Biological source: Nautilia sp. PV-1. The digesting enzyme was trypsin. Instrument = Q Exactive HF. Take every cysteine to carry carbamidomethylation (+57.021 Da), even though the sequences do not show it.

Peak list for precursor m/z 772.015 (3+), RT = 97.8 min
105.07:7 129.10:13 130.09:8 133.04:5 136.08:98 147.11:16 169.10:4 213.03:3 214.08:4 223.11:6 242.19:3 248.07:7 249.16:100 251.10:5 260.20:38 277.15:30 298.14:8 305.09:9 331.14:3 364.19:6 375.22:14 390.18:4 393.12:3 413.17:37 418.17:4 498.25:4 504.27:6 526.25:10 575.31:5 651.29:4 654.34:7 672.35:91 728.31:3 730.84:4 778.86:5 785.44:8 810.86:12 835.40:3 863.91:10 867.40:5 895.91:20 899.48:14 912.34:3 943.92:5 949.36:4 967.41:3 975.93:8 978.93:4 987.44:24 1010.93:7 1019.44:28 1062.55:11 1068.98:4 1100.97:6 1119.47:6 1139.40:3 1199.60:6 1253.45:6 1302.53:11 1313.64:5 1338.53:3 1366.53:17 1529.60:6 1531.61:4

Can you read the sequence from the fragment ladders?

The precursor has m/z 772.015 and charge 3+, which gives a neutral mass of 2313.023 Da.

Take water plus a proton (19.018) as the start and read the y series from the C-terminus:
y1 147.11: +128.09 = K
y2 260.20: +113.09 = L/I
y3 375.22: +115.02 = D
y4 504.27: +129.05 = E
y5 575.31: +71.04 = A
y6 672.35: +97.04 = P
y7 785.44: +113.09 = L/I
y8 899.48: +114.04 = N
y9 1062.55: +163.07 = Y
y10 1199.60: +137.05 = H
y11 1313.64: +114.04 = N
Beyond the last y ion, up to the whole peptide (MH+): 1000.39 = an open gap

b series read N-terminus first; origin at a proton (1.007):
b2 277.15: +276.14 = possibly L/I + Y (order not shown)
b3 364.19: +87.04 = S
b 1529.60: +1165.41 = an open gap

Between the cleavages of b 364.19 and y 1313.64, by the precursor mass: 637.21 = an open gap

Sequence with mass gaps: {276.14}S{637.21}NHYNLPAEDLK. Leu and Ile weigh the same, so both are written L.

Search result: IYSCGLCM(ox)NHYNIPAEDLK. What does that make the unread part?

276.14 = IY (calculated 276.147)
637.21 = C(cam)GLC(cam)M(ox) (calculated 637.202)
Total: 2313.023 Da calculated, 2313.023 Da from the precursor.

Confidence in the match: 0.99
Labelled peaks:
| m/z | ion |
|---|---|
| 147.11 | y1+ |
| 260.20 | y2+ |
| 375.22 | y3+ |
| 504.27 | y4+ |
| 575.31 | y5+ |
| 672.35 | y6+ |
| 785.44 | y7+ |
| 899.48 | y8+ |
| 1062.55 | y9+ |
| 1199.60 | y10+ |
| 1313.64 | y11+ |
| 730.84 | y12++ |
| 810.86 | y13++ |
| 867.40 | y14++ |
| 895.91 | y15++ |
| 975.93 | y16++ |
| 1019.44 | y17++ |
| 1100.97 | y18++ |
| 277.15 | b2+ |
| 364.19 | b3+ |
| 1529.60 | b12+ |
| 129.10 | y1-H2O+ |
| 130.09 | y1-NH3+ |
| 242.19 | y2-H2O+ |
| 654.34 | y6-H2O+ |
| 778.86 | y13-CH4SO++ |
| 835.40 | y14-CH4SO++ |
| 863.91 | y15-CH4SO++ |
| 943.92 | y16-CH4SO++ |
| 967.41 | y16-NH3++ |
| 987.44 | y17-CH4SO++ |
| 1010.93 | y17-NH3++ |
| 1068.98 | y18-CH4SO++ |
| 249.16 | a2+ |
| 169.10 | int PA |
| 223.11 | int YS-CO |
| 248.07 | int SC |
| 251.10 | int YS |
| 298.14 | int PAE |
| 305.09 | int SCG |
| 331.14 | int CGL |
| 413.17 | int PAED |
| 418.17 | int SCGL |
| 526.25 | int PAEDL |
| 133.04 | imm C(cam) |
| 136.08 | imm Y |